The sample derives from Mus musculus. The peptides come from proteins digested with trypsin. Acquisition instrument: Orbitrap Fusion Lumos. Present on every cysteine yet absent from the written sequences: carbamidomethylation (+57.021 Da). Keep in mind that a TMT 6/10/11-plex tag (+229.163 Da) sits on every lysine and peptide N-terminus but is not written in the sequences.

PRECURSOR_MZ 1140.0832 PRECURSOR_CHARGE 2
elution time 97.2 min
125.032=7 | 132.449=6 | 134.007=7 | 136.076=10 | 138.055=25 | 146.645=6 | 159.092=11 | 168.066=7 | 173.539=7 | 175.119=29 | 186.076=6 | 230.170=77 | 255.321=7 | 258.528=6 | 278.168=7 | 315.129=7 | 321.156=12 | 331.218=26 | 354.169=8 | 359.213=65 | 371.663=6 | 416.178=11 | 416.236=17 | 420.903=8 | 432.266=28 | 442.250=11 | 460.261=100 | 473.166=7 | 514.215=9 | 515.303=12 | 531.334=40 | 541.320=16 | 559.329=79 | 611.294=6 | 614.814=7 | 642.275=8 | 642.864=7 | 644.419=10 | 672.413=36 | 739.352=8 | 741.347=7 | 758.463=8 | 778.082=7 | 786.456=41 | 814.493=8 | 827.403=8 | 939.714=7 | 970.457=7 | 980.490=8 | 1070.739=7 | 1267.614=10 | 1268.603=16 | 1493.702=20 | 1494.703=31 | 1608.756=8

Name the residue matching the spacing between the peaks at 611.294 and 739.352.
A difference of 128.058 is observed; it matches glutamine (Q), residue mass 128.059.

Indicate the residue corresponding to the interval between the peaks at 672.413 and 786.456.
gap=114.043; residue=asparagine (N); residue mass=114.043

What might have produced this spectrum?
ETVINPETGEQIQSWYR (0.99)

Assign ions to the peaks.
460.261 = b2, 559.329 = b3, 230.170 = cleaved tag, 359.213 = b1, 786.456 = b5, 531.334 = a3, 672.413 = b4, 1494.703 = y12 13C, 175.119 = y1, 432.266 = a2, 331.218 = a1, 1493.702 = y12, 541.320 = b3-H2O, 321.156 = y2-NH3, 159.092 = Imm-W, 442.250 = b2-H2O, 416.178 = internal-TGEQ, 1267.614 = y10, 136.076 = Imm-Y, 644.419 = a4, 514.215 = internal-PETGE, 739.352 = y5, 758.463 = a5, 642.275 = internal-PETGEQ, 980.490 = y7, 315.129 = internal-GEQ, 611.294 = y4

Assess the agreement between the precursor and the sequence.
Theoretical m/z = 1140.0789, thus error = +3.8 ppm.

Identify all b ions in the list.
b1, b2, b3, b4 and b5.